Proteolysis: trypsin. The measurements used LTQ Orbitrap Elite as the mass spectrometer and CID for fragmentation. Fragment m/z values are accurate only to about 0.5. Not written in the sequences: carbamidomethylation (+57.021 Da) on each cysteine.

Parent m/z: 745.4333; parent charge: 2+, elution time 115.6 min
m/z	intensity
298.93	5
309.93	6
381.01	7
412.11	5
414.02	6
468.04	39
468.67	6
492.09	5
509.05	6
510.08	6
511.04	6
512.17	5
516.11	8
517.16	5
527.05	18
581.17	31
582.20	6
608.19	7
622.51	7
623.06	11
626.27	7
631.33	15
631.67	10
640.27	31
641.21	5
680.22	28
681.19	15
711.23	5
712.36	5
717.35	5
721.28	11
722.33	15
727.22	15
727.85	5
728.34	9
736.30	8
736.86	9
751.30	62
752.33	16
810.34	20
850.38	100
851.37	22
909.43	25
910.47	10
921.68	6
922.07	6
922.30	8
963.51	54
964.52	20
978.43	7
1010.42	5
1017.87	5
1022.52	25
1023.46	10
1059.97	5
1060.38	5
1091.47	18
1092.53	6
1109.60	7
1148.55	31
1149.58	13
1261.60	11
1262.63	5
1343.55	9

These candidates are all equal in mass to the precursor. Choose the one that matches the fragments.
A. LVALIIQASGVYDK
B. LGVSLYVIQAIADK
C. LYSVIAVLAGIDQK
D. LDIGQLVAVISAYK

Selected: D, LDIGQLVAVISAYK. A count of matched b and y ions gives 6 for A, 3 for B, 2 for C and 19 for D.

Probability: 0.99
Assigned peaks:
m/z 309.93: y2
m/z 468.04: y4
m/z 581.17: y5
m/z 680.22: y6
m/z 751.30: y7
m/z 850.38: y8
m/z 963.51: y9
m/z 1091.47: y10
m/z 1148.55: y11
m/z 1261.60: y12
m/z 631.33: y12^2+
m/z 527.05: b5
m/z 640.27: b6
m/z 810.34: b8
m/z 909.43: b9
m/z 1022.52: b10
m/z 1109.60: b11
m/z 1343.55: b13
m/z 509.05: b5-H2O
m/z 721.28: b7-H2O
m/z 722.33: b7-NH3
m/z 736.30: p-H2O^2+
m/z 582.20: y5 M+1
m/z 641.21: b6 M+1
m/z 681.19: y6 M+1
m/z 752.33: y7 M+1
m/z 851.37: y8 M+1
m/z 910.47: b9 M+1
m/z 964.52: y9 M+1
m/z 1023.46: b10 M+1
m/z 1149.58: y11 M+1
m/z 1262.63: y12 M+1